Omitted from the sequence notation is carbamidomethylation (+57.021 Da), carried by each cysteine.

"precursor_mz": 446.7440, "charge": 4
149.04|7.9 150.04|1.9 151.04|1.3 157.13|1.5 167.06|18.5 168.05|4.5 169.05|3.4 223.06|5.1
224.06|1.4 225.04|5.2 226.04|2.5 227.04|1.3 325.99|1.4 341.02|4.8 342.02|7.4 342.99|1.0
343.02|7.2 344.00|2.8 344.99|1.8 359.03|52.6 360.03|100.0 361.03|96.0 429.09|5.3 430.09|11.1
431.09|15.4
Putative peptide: ALQIHYPDIHGPTPPK (0.60)
Neutral mass: 1782.947 Da
Annotated peaks:
149.04|7.9(?) 150.04|1.9(?) 151.04|1.3(?) 157.13|1.5(a2) 167.06|18.5(?) 168.05|4.5(?) 169.05|3.4(?) 223.06|5.1(?)
224.06|1.4(?) 225.04|5.2(?) 226.04|2.5(?) 227.04|1.3(?) 325.99|1.4(?) 341.02|4.8(?) 342.02|7.4(?) 342.99|1.0(?)
343.02|7.2(?) 344.00|2.8(?) 344.99|1.8(?) 359.03|52.6(?) 360.03|100.0(?) 361.03|96.0(?) 429.09|5.3(?) 430.09|11.1(?)
431.09|15.4(?)

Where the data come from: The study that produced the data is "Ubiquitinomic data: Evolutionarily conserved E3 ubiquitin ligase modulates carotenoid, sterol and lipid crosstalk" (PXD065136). This one is from Phaffia rhodozyma. Experimental condition: strain: CBS 6938; genotype: wild type; material: cells; time: 12 h culture; extract: K-ε-GG ubiquitin remnant peptide enrichment. Proteolytic enzyme: trypsin. Fragmentation: HCD; instrument: Q Exactive HF-X.